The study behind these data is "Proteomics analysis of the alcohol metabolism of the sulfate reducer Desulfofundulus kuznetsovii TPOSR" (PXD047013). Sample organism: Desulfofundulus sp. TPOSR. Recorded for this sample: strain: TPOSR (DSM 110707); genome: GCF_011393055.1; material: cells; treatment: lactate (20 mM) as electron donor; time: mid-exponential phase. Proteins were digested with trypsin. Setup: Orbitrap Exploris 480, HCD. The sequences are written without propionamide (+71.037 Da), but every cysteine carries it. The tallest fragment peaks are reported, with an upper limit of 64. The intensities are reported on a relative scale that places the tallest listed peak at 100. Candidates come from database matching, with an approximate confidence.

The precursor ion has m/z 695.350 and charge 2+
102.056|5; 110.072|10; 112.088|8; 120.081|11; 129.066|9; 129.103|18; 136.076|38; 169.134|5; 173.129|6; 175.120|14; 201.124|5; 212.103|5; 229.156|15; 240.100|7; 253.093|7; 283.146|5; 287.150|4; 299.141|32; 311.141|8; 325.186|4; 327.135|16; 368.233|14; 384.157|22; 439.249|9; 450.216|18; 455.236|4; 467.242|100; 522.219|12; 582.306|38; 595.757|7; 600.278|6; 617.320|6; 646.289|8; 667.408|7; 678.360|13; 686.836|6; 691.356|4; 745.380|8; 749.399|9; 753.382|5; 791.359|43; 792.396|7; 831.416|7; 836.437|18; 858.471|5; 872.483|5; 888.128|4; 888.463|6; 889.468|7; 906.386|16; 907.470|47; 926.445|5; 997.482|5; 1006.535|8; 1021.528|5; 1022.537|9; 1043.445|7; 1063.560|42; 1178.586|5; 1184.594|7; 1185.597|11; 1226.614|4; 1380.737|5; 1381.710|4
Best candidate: YYGVASATLGTMR, 99%
Molecular formula: C61H96N16O19S
Calculated mass: 1388.6758 Da
Fragment matches: 112.088 (R-NH3 immonium), 136.076 (Y immonium), 175.120 (y1), 299.141 (a2), 327.135 (b2), 384.157 (b3), 678.360 (y6), 686.836 (precursor-NH3(2+)), 749.399 (y7), 836.437 (y8), 889.468 (y9-H2O), 907.470 (y9), 1006.535 (y10), 1063.560 (y11), 1226.614 (y12)
Another precursor seems to contribute: EQSNENPVYYIQYAHAR [z=3] - 617.320 (y5), 745.380 (y6), 1021.528 (y8), 1184.594 (y9)